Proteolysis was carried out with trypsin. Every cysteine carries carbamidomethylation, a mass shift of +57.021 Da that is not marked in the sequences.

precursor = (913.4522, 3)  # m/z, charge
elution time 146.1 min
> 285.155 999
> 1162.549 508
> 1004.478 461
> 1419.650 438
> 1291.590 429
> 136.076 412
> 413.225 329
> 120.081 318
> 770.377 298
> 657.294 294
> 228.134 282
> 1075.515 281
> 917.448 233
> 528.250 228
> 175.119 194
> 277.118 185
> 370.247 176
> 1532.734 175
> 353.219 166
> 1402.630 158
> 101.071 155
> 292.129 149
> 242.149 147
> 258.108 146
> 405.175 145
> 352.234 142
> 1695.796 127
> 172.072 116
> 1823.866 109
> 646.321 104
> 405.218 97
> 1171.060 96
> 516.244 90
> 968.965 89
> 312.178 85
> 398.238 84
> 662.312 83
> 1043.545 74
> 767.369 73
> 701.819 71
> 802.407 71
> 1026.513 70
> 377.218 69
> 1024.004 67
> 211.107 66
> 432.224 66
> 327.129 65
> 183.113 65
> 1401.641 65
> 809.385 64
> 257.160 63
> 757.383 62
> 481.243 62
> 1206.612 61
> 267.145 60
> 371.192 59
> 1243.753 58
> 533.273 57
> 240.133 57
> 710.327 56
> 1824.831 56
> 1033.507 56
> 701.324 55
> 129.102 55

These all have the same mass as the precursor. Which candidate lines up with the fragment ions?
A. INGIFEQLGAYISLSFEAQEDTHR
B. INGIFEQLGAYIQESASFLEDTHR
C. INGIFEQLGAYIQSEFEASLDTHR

B (INGIFEQLGAYIQESASFLEDTHR). Totals of matched b and y ions: 18 for A, 24 for B and 19 for C.

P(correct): 99%
Peak identities: Q immonium at 101.071; F immonium at 120.081; Y immonium at 136.076; int NG at 172.072; y1 at 175.119; b2-NH3 at 211.107; b2 at 228.134; int QL at 242.149; a3 at 257.160; int EQ at 258.108; b3-H2O at 267.145; int FE at 277.118; b3 at 285.155; int GAY at 292.129; y2 at 312.178; a4 at 370.247; int EQL at 371.192; b4 at 398.238; int FEQ at 405.175; y3 at 413.225; int NGIF at 432.224; y4 at 528.250; y5 at 657.294; y12-H2O(2+) at 701.324; y12-NH3(2+) at 701.819; y12(2+) at 710.327; y6 at 770.377; b7 at 802.407; y7 at 917.448; y17(2+) at 968.965; y8 at 1004.478; y18-H2O(2+) at 1024.004; b10 at 1043.545; y9 at 1075.515; y10 at 1162.549; y20(2+) at 1171.060; b11 at 1206.612; y11 at 1291.590; y12-H2O at 1401.641; y12-NH3 at 1402.630; y12 at 1419.650; y13 at 1532.734; y14 at 1695.796; y16 at 1823.866